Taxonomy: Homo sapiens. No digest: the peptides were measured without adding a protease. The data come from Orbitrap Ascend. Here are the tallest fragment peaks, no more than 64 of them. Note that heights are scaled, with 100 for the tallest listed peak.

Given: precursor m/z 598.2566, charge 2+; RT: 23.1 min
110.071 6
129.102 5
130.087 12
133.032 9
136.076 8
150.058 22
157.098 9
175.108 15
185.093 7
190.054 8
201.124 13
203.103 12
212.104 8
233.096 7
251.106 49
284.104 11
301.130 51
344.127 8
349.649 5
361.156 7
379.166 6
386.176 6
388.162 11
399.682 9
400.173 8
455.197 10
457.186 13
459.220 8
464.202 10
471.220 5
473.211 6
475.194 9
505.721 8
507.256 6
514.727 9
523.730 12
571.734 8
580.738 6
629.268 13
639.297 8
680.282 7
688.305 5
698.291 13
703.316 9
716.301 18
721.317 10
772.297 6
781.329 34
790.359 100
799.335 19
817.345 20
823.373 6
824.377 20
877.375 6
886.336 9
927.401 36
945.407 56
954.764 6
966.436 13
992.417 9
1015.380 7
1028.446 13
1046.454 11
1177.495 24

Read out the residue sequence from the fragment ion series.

With m/z 598.2566 and charge 2+, the precursor has a neutral mass of 1194.499 Da.

Here is the y series, read from the C-terminus and starting from water plus a proton (19.018):
y1 150.058: +131.040 = M
y2 251.106: +101.048 = T
y3 379.166: +128.060 = Q
y? 721.317: +342.151 = a stretch that the mass alone does not identify
How far from the last y ion to MH+? 474.19 = a stretch that the mass alone does not identify

b ladder from the N-terminus, baseline proton = 1.007:
b2 301.130: +300.123 = a gap (could be H + Y, or N + W, in either order)
b3 388.162: +87.032 = S
b4 475.194: +87.032 = S
b6 629.268: +154.074 = a gap (could be G + P, in either order)
b7 716.301: +87.033 = S
b8 817.345: +101.044 = T
b9 945.407: +128.062 = Q
b10 1046.454: +101.047 = T
Last b ion to whole peptide (MH+, less water): 131.04 = M

Sequence with mass gaps: {300.123}SS{154.074}STQTM.

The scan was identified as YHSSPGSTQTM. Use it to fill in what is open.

Gap 300.123 -> YH (300.122)
Gap 154.074 -> PG (154.074)
Its calculated mass is 1194.498 Da, and the precursor gives 1194.499.

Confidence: 99%
Fragment matches: 150.058 is y1; 251.106 is y2; 379.166 is y3; 721.317 is y7; 301.130 is b2; 388.162 is b3; 475.194 is b4; 629.268 is b6; 716.301 is b7; 817.345 is b8; 945.407 is b9; 473.211 is b9++; 1046.454 is b10; 523.730 is b10++; 233.096 is y2-H2O; 361.156 is y3-H2O; 877.375 is y9-H2O; 457.186 is b4-H2O; 698.291 is b7-H2O; 349.649 is b7-H2O++; 799.335 is b8-H2O; 400.173 is b8-H2O++; 927.401 is b9-H2O; 464.202 is b9-H2O++; 1028.446 is b10-H2O; 514.727 is b10-H2O++; 688.305 is a7; 157.098 is SP-CO internal; 185.093 is SP internal; 471.220 is PGSTQ internal; 110.071 is imm. H; 136.076 is imm. Y